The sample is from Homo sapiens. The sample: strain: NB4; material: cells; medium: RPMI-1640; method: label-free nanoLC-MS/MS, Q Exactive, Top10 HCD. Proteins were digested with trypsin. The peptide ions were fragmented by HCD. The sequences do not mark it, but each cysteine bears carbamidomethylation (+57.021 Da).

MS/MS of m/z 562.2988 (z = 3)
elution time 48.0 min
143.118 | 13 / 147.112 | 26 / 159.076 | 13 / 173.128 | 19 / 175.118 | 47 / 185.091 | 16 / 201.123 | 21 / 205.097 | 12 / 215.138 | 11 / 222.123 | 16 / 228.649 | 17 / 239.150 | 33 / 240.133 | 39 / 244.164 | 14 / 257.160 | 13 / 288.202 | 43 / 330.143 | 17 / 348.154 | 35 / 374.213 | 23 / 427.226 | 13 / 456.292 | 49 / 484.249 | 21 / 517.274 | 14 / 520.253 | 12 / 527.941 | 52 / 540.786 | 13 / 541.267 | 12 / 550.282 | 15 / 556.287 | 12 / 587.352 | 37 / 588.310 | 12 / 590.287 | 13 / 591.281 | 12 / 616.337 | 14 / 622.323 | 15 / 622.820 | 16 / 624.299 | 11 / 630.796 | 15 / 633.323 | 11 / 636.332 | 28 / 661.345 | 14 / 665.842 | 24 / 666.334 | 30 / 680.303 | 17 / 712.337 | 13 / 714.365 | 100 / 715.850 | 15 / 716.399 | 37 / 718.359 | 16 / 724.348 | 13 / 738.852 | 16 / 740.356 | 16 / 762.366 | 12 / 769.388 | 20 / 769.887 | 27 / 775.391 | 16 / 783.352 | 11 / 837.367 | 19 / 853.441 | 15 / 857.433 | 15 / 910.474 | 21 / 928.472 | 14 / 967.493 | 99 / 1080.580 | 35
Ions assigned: y1 (175.118), y2 (288.202), y5 (587.352), y6 (716.399), y7 (853.441), y7 2+ (427.226), y8 (910.474), y9 (967.493), y9 2+ (484.249), y10 (1080.580), y10 2+ (540.786), y11 2+ (622.323), y12 2+ (665.842), y13 2+ (714.365), b2 (257.160), y14-H2O 2+ (769.388), y14-NH3 2+ (769.887), b2-H2O (239.150), b2-NH3 (240.133), p-NH3 3+ (556.287), int. PS (185.091), int. PSY-H2O (330.143), int. PSY (348.154), y11 2+ iso1 (622.820)
Proposed peptide: KQPSYIGGHEGLELR via the M+1 peak (very likely)
Mods: none
Monoisotopic mass: 1682.8740 Da
Intensity explained: 52%
Backbone bonds with an ion: 11 of 14
Protein's organism: Homo sapiens
Stretches of unproven order: K1-Q2, G11-E13